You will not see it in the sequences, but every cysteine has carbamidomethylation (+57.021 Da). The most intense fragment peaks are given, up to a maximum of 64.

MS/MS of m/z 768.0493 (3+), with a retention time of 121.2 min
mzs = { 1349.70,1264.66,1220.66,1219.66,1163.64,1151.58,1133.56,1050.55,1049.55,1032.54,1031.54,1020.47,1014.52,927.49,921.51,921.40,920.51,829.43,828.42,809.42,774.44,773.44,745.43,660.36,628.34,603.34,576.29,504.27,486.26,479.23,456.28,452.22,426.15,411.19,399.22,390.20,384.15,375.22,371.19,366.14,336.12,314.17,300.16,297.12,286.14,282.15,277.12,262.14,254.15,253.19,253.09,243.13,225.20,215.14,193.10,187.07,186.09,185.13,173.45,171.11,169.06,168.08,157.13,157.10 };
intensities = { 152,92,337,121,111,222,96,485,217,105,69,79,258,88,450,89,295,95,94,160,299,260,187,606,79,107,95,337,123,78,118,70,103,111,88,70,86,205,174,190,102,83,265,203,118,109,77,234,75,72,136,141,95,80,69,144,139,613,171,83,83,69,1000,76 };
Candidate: QGQSLMMYVIHSVAEHTTAAK
Chance of being right: 90%
Theoretical neutral mass: 2301.1246 Da | Explained intensity: 17% | Bond coverage: 8 of 20 | Organism: Fusobacterium nucleatum | Precursor neutral mass: 2301.126 Da | Residues the ladder does not order: Q1-G2, Q3-M6, M7-V9, A14-E15, H16-K21
Fragment matches: y10 1014.52; p++ 1151.58; b3-NH3 297.12; b2 186.09; b10-H2O 1133.56; y15++ 829.43; y11++ 576.29; y8 828.42; y12 1264.66; b8-H2O 921.40; y9 927.49; b4-NH3 384.15; b2-NH3 169.06; y6 628.34; b9-H2O 1020.47; b2-H2O 168.08

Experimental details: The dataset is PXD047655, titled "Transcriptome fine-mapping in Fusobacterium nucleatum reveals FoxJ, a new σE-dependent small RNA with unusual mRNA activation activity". The sample analysed here came from Fusobacterium nucleatum subsp. nucleatum ATCC 23726. Experimental condition: strain: ATCC 23726; material: cells; genome: NZ_CP028109.1. Protease: trypsin. Instrument and fragmentation method: Orbitrap Fusion, HCD.